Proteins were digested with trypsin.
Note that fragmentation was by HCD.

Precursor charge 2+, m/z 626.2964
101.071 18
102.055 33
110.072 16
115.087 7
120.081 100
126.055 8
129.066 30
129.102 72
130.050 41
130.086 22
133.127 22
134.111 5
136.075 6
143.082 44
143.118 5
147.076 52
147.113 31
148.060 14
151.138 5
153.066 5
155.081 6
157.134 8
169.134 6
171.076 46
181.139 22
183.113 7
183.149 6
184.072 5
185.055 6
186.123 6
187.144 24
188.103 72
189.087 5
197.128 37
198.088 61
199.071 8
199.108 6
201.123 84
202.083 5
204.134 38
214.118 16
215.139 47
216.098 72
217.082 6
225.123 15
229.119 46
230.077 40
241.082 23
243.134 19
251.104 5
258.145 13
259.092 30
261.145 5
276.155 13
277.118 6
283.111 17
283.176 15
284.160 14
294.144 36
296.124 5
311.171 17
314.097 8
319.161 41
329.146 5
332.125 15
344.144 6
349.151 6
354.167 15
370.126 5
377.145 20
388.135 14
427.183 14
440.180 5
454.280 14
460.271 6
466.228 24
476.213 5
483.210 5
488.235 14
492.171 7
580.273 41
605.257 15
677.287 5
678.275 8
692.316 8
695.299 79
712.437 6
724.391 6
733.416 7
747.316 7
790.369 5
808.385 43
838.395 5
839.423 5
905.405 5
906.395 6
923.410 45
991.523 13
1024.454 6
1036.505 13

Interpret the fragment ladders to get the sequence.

The neutral mass calculated from the precursor m/z 626.2964 and charge 2+ is 1250.578 Da.

From a start of water plus a proton (19.018), the y ions read from the C-terminal end:
y1 147.113: +128.095 = K
y2 204.134: +57.021 = G
y3 319.161: +115.027 = D
y4 466.228: +147.067 = F
y5 580.273: +114.045 = N
y6 695.299: +115.026 = a gap consistent with D
y7 808.385: +113.086 = L/I
y8 923.410: +115.025 = D
End of the y ladder to MH+: 328.18 = a gap, not read here

Partial sequence: (328.18 Da)DL(115.026 Da)NFDGK. Each L may be isoleucine.

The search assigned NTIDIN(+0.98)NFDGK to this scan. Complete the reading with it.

NTI accounts for the 328.18 gap (calc. 328.175).
N(+0.98) accounts for the 115.026 gap (calc. 115.027).
The peptide's calculated mass is 1250.578 Da.

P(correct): 95%
Marked peaks:
- 120.081: immonium F
- 695.299: y6
- 129.102: y1-H2O
- 188.103: a2
- 216.098: b2
- 198.088: b2-H2O
- 923.410: y8
- 808.385: y7
- 319.161: y3
- 580.273: y5
- 204.134: y2
- 147.113: y1
- 466.228: y4
- 130.086: y1-NH3
- 377.145: int. N(+0.98)NF
- 311.171: b3-H2O
- 427.183: b4-NH3
- 199.071: b2-NH3
- 678.275: y6-NH3
- 492.171: int. N(+0.98)NFD
- 344.144: int. DIN(+0.98)
- 186.123: y2-H2O
- 677.287: y6-H2O
- 905.405: y8-H2O
- 790.369: y7-H2O